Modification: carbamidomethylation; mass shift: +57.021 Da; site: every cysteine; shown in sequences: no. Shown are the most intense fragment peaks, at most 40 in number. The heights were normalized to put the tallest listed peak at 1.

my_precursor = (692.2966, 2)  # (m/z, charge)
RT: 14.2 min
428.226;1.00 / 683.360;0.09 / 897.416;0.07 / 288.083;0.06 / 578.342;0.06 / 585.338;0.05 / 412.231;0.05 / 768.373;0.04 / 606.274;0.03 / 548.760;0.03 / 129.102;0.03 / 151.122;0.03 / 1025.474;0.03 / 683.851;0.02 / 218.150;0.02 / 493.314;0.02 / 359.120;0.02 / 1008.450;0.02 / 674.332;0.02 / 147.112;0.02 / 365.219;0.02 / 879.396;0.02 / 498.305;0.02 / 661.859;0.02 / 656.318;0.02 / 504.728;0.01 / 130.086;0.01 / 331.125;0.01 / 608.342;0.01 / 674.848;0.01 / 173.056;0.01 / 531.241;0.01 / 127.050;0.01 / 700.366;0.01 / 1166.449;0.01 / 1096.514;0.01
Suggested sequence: GDDAQECDKFAK
Estimated confidence: near certain
Chemical formula: C56H86N16O23S; Monoisotopic mass: 1382.5772 Da; Precursor error: +1.0 ppm; Explained intensity: 26%; Backbone bonds with an ion: 10 of 11; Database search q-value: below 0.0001; Protein match: Cytochrome c oxidase subunit 6b-1 (KIW84_022221, A0A9D4YBY6); Residues: 151-162; Protein's organism: Pisum sativum; Residues whose order the peaks leave open: G1-D2
Labelled peaks:
  147.112 y1
  218.150 y2
  365.219 y3
  493.314 y4
  608.342 y5
  768.373 y6
  897.416 y7
  1025.474 y8
  1096.514 y9
  548.760 y9^2+
  606.274 y10^2+
  173.056 b2
  288.083 b3
  359.120 b4
  1166.449 b10
  129.102 y1-H2O
  130.086 y1-NH3
  1008.450 y8-NH3
  504.728 y8-NH3^2+
  331.125 a4

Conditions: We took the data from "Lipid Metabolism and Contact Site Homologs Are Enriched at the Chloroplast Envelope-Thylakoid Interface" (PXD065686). The sample was obtained from Lathyrus oleraceus. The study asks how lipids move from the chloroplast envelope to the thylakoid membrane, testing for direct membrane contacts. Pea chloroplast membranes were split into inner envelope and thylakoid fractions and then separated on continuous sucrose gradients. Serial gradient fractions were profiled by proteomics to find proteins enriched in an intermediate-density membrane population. Recorded for this sample: material: chloroplast membrane fraction; extract: sucrose gradient membrane fraction, in-gel tryptic digest. Proteins were cut into peptides with trypsin. Acquired on Orbitrap Eclipse.